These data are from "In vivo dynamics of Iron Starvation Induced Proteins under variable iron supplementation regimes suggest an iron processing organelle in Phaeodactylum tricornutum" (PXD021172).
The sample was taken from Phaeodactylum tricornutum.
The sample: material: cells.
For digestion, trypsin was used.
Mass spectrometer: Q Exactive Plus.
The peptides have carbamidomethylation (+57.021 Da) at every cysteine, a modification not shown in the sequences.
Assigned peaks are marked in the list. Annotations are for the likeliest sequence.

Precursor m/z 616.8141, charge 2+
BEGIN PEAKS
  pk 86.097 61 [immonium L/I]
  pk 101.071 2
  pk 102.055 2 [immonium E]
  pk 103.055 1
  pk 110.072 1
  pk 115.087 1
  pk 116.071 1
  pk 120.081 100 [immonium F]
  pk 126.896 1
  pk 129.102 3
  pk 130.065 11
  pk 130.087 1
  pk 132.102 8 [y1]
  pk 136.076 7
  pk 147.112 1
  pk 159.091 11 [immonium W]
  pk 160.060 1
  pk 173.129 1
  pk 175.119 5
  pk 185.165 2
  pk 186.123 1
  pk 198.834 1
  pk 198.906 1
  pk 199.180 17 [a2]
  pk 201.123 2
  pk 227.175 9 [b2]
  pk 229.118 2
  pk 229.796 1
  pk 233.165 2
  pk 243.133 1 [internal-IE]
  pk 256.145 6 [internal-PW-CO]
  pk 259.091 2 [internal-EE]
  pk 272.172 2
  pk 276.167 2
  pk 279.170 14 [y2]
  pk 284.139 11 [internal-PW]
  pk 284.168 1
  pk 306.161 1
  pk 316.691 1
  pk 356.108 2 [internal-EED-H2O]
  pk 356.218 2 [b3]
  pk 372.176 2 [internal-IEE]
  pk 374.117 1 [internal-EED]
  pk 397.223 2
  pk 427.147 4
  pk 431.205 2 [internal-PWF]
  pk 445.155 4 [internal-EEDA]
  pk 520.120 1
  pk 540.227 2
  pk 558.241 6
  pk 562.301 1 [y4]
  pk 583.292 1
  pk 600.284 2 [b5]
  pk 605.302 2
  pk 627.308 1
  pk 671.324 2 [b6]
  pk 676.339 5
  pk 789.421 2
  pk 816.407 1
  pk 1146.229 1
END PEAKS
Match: IIEEDAPWFL 99%
Modifications: none
Formula: C60H85N11O17
Monoisotopic mass: 1231.6125 Da
Matched intensity: 75%
Backbone bonds with an ion: 6 of 9
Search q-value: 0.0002
Organism: Phaeodactylum tricornutum